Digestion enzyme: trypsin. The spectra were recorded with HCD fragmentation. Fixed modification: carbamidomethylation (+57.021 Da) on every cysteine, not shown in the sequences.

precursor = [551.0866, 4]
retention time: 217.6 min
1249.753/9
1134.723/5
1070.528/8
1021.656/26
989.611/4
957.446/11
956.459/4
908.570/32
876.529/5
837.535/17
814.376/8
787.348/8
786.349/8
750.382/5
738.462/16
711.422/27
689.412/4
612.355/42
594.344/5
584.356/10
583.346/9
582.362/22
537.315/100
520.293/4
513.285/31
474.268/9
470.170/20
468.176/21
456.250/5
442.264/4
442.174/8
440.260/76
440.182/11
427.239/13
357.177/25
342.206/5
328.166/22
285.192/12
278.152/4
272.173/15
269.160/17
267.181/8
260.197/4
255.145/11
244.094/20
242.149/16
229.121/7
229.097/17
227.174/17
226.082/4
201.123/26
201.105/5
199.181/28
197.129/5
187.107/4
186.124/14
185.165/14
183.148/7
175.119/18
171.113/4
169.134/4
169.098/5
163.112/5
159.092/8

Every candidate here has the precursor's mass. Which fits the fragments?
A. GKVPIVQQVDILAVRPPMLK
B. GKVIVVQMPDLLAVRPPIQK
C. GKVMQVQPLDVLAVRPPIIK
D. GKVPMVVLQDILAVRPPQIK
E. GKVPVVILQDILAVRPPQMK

Candidate D. Ion matches (b and y): 3 for A, 9 for B, 3 for C, 14 for D and 3 for E.

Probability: 99%
Peaks accounted for:
- y2 +IK, 260.197
- y5 +PPQ, 582.362
- y6 +R, 738.462
- y7 +V, 837.535
- y8 +A, 908.570
- y9 +L, 1021.656
- y10 +I, 1134.723
- y11 +D, 1249.753
- y12++ +Q, 689.412
- b2 +GK, 186.124
- b3 +V, 285.192
- b5 +PM, 513.285
- b6 +V, 612.355
- b7 +V, 711.422
- b2-NH3, 169.098
- b3-H2O, 267.181
- b6-H2O, 594.344
- a6, 584.356
- LQD internal, 357.177
- VPMV internal, 427.239